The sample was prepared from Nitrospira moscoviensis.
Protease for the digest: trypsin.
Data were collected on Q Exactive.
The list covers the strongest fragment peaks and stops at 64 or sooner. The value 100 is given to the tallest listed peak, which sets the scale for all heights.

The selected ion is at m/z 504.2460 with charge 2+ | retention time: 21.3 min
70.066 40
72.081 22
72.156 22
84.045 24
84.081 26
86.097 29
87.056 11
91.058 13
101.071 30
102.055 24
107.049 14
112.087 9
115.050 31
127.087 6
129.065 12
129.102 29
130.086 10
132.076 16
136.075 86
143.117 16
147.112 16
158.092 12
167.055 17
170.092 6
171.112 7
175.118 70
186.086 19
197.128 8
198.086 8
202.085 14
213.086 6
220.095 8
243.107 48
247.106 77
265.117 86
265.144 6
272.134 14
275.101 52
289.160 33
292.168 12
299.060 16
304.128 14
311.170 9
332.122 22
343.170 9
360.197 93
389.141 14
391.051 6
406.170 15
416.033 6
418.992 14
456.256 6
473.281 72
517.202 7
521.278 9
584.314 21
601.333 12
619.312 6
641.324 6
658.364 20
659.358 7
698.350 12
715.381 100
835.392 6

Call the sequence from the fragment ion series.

The uncharged mass of the precursor at m/z 504.2460 (2+) is 1006.477 Da.

y series, read from the C-terminus, starting from water plus a proton (19.018):
y1 175.118: +156.100 = R
y2 289.160: +114.042 = N
y3 360.197: +71.037 = A
y4 473.281: +113.084 = L/I
y5 601.333: +128.052 = Q
y6 658.364: +57.031 = G
y7 715.381: +57.017 = G
What is left from the last y ion to MH+: 292.10 = a gap consistent with E + Y

Reading, N- to C-terminus: [gap 292.10]GGQLANR (unresolved stretches are given as masses). Read L as L or I.

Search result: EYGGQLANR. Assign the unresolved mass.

292.10 Da is EY, whose residues add up to 292.106.
The whole peptide comes to 1006.483 Da, against 1006.477 measured.

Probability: 99%
Matched peaks: {"715.38": "y7", "360.20": "y3", "136.08": "Imm-Y", "265.12": "a2", "473.28": "y4", "175.12": "y1", "275.10": "b2-H2O", "243.11": "int(GGQ)", "289.16": "y2", "115.05": "int(GG)", "101.07": "Imm-Q", "86.10": "Imm-L/I", "102.06": "a1", "84.05": "Imm-E-H2O", "332.12": "b3-H2O", "584.31": "y5-NH3", "658.36": "y6", "186.09": "int(GQ)", "406.17": "int(YGGQ)", "272.13": "y2-NH3", "389.14": "b4-H2O", "698.35": "y7-NH3", "158.09": "y1-NH3", "601.33": "y5", "87.06": "Imm-N", "343.17": "y3-NH3", "112.09": "Imm-R-NH3", "517.20": "b5-H2O", "456.26": "y4-NH3"}